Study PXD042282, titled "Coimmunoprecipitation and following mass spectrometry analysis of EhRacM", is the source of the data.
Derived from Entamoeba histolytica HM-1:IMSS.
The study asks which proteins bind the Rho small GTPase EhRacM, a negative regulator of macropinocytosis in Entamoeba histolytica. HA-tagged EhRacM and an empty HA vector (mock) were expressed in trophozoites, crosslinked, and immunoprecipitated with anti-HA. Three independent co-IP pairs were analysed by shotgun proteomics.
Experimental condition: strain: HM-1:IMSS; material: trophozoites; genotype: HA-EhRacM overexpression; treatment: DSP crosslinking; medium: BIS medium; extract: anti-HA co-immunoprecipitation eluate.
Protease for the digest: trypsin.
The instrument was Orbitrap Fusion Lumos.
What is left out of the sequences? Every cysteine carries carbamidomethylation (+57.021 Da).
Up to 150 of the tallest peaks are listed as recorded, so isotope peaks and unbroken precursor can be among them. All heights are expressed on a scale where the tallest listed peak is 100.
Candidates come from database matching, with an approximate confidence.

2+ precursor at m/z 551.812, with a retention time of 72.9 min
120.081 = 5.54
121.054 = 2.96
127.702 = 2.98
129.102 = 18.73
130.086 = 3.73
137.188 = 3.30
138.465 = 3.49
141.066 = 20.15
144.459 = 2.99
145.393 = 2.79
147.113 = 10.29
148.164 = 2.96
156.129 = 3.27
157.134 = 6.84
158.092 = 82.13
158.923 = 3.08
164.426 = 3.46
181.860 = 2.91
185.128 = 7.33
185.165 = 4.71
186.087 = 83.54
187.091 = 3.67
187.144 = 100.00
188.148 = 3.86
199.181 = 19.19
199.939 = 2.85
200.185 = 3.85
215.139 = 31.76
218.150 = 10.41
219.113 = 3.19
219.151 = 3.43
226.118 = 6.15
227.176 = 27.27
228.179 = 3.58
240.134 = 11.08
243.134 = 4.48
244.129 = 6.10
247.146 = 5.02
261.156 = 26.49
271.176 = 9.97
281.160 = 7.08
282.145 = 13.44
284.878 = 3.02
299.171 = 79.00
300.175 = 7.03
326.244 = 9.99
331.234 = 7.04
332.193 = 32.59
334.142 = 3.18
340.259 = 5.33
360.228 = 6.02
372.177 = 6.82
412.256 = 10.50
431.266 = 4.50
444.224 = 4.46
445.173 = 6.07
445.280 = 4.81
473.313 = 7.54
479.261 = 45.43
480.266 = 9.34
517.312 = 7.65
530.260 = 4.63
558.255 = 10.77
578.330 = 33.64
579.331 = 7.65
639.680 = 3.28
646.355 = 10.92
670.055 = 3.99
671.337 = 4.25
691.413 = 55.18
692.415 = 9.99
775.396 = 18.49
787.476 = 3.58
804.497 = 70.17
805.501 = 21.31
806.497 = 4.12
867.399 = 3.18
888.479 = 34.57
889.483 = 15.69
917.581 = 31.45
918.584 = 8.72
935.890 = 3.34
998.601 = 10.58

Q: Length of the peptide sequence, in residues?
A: 9 residues long.

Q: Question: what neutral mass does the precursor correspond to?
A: 1101.609 Da, i.e. (m/z − 1.00728) × 2.

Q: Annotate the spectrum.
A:
mz,ion
147.11,y1
218.15,y2
331.23,y3
517.31,y4
646.36,y5
775.40,y6
888.48,y7
215.14,b2
129.10,y1-H2O
130.09,y1-NH3
187.14,a2
372.18,LEE internal
445.17,EEW internal
558.26,LEEW internal
188.15,a2 13C
889.48,y7 13C

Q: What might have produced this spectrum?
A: TLLEEWIAK
Match probability: 0.99
Next best: -
Probable co-eluting peptide: NAILLVFANK (2+), giving b2 186.09, y2 261.16, b3 299.17, y3 332.19, b4 412.26, y4 479.26, y5 578.33, y6 691.41, y7 804.50, y8 917.58